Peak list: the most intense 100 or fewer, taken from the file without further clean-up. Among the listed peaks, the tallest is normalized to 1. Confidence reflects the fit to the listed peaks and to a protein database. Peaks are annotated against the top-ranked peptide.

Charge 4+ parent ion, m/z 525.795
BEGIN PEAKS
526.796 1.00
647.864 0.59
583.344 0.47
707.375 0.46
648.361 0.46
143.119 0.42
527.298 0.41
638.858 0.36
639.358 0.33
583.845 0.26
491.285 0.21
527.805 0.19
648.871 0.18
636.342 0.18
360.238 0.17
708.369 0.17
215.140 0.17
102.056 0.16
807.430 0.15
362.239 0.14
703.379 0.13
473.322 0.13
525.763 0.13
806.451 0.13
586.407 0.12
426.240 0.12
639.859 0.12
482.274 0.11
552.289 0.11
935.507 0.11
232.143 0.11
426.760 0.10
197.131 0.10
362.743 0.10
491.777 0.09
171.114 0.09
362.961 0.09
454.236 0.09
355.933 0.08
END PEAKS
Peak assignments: Imm-E (102.056) | internal AV-CO (143.119) | internal AV (171.114) | a2 (197.131) | y2 (232.143) | y3 (360.238) | y6^2 (362.239) | y6^2+i (362.743) | y7^2 (426.760) | internal PADAV (454.236) | y4 (473.322) | y8-H2O^2 (482.274) | y8^2 (491.285) | y10^2 (583.344) | y10^2+i (583.845) | y5 (586.407) | b6 (636.342) | y11-H2O^2 (638.858) | y11-H2O^2+i (639.358) | y11-H2O^2+2i (639.859) | y11^2 (647.864) | y11^2+i (648.361) | b7 (707.375) | b8 (806.451) | b9 (935.507)
Leading candidate: [-17.0265]-QLKPADAVEIAEEHLLKGR (confidence 0.99)
Mods: cyclisation to pyroglutamate on the N-terminus
Theoretical neutral mass: 2099.1375 Da
Observed mass: 2099.151 Da

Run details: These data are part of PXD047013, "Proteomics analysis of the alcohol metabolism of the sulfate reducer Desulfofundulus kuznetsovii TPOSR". The specimen is from Desulfofundulus sp. TPOSR. The sample: strain: TPOSR (DSM 110707); genome: GCF_011393055.1; material: cells; treatment: methanol (20 mM) as electron donor; time: mid-exponential phase. The peptides result from digestion with trypsin. Tandem mass spectra were obtained on Orbitrap Exploris 480 by means of HCD fragmentation.